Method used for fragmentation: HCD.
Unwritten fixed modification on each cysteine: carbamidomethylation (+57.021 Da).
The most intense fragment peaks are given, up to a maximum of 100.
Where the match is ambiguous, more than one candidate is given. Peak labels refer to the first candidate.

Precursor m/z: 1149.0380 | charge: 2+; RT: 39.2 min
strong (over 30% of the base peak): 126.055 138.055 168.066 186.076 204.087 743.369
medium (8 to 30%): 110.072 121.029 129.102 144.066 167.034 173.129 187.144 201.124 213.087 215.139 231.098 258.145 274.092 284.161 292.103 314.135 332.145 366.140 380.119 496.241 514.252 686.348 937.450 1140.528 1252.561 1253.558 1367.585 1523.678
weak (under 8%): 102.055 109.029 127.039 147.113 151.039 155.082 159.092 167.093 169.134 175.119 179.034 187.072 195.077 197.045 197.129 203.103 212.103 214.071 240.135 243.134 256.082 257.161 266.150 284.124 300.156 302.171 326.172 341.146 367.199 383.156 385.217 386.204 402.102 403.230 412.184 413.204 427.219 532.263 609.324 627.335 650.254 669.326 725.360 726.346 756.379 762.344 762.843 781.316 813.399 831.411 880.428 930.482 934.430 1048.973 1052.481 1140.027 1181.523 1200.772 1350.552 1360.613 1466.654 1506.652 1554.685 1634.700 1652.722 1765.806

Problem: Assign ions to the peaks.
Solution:
| m/z | ion |
|---|---|
| 102.055 | imm E |
| 110.072 | imm H |
| 129.102 | y1-18 |
| 147.113 | y1 |
| 173.129 | a2 |
| 201.124 | b2 |
| 212.103 | internal GPG |
| 257.161 | y2-18 |
| 258.145 | y2-17 |
| 284.124 | internal PGE |
| 284.161 | b3-18 |
| 300.156 | internal IEG |
| 302.171 | b3 |
| 314.135 | internal TET-18 |
| 332.145 | internal TET |
| 341.146 | internal GPGE |
| 385.217 | y3-18 |
| 386.204 | y3-17 |
| 403.230 | y3 |
| 412.184 | internal PGEQ |
| 413.204 | b4-18 |
| 514.252 | b5-18 |
| 532.263 | b5 |
| 627.335 | b6-18 |
| 669.326 | y6-17 |
| 686.348 | y6 |
| 725.360 | y7-18 |
| 726.346 | y7-17 |
| 743.369 | y7 |
| 756.379 | b7-18 |
| 762.344 | y15(2+) |
| 762.843 | y15(2+)+i |
| 813.399 | b8-18 |
| 831.411 | b8 |
| 880.428 | y8 |
| 930.482 | b9 |
| 937.450 | y9 |
| 1048.973 | y20(2+) |
| 1052.481 | y10 |
| 1140.027 | p-18(2+) |
| 1140.528 | p-17(2+) |
| 1181.523 | y11 |
| 1252.561 | y12 |
| 1253.558 | y12+i |
| 1350.552 | y13-17 |
| 1360.613 | b13 |
| 1367.585 | y13 |
| 1466.654 | y14 |
| 1506.652 | y15-17 |
| 1523.678 | y15 |
| 1554.685 | b15 |
| 1634.700 | y16-18 |
| 1652.722 | y16 |
| 1765.806 | b18 |

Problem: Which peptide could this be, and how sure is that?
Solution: SLTETIEGVDAEDGHGPGEQQK
Probability correct: 99%

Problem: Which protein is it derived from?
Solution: Complement factor B (CFB, P00751), residues 237 to 258.